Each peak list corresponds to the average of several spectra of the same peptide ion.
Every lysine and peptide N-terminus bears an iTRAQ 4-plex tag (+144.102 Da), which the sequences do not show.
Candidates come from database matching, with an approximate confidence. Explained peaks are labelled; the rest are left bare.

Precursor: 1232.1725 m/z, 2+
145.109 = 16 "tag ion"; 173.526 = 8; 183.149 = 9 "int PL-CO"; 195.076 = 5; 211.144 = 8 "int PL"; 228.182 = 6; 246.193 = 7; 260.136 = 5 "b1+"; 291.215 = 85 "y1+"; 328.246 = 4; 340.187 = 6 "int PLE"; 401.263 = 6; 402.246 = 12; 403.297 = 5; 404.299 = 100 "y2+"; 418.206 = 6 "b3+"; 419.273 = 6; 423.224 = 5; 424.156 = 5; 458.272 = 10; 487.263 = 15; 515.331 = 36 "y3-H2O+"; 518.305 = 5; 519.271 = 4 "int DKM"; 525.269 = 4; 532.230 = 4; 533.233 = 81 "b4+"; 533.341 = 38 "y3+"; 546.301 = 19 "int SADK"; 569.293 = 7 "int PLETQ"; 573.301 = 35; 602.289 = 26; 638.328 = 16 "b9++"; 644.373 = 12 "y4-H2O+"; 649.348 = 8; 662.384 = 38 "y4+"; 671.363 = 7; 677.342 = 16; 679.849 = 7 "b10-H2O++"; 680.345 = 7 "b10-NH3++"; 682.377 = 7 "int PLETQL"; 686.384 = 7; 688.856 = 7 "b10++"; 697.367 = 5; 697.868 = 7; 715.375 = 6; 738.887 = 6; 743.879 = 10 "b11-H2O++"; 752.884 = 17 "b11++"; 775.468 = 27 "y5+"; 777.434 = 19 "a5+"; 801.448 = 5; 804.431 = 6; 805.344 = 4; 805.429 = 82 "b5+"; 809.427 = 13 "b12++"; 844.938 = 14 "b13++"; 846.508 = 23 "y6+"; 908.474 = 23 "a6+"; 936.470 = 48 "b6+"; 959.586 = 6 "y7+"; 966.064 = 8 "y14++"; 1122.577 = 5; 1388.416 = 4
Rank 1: DSADKMPLETQLAIEEIK
Assignment confidence: 99%
Not ruled out: n/a
PTMs: only the fixed ones; Calculated monoisotopic mass: 2462.3304 Da; Bonds covered: 14 of 17; Source protein: Parasitophorous vacuole membrane protein S16 (Pfs16, Q6ZMA7); Location: 72-89; Stretches of unproven order: S2-A3, P7-E9

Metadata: Sample origin: Plasmodium falciparum. Peptides were fragmented with HCD.